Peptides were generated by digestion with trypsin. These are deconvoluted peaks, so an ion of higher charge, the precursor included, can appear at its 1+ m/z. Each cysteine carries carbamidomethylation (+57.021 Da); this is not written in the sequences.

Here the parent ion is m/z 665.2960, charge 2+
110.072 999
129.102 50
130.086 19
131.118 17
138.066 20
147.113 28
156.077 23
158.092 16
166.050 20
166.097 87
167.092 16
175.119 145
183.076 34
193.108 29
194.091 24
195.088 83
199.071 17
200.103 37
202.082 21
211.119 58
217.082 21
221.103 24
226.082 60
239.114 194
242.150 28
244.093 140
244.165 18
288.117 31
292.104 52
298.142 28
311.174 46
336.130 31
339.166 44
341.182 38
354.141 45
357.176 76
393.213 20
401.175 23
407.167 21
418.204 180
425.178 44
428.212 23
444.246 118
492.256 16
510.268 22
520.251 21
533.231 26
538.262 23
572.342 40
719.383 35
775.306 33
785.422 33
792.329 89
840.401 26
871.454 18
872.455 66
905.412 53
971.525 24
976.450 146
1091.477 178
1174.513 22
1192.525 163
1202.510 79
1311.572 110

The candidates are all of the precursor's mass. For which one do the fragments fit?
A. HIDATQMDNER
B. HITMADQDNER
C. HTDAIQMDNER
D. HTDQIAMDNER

Answer: C (HTDAIQMDNER). Matched b and y ions: 6 for A, 4 for B, 12 for C and 9 for D.

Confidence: almost certain, 99%
Peak labels: 110.07 immonium H | 239.11 b2 | 418.20 y3 | 1091.48 y9 | 1192.53 y10 | 976.45 y8 | 175.12 y1 | 244.09 internal-NE | 792.33 y6 | 226.08 internal-NE-H2O | 211.12 a2 | 905.41 y7 | 354.14 b3 | 425.18 b4 | 775.31 y6-NH3 | 336.13 b3-H2O | 288.12 internal-TDA | 242.15 internal-IQ | 533.23 y4 | 221.10 b2-H2O | 401.18 y3-NH3 | 538.26 b5 | 428.21 internal-DAIQ | 1174.51 y10-H2O | 510.27 a5 | 407.17 b4-H2O | 217.08 internal-TD | 520.25 b5-H2O | 199.07 internal-TD-H2O | 158.09 y1-NH3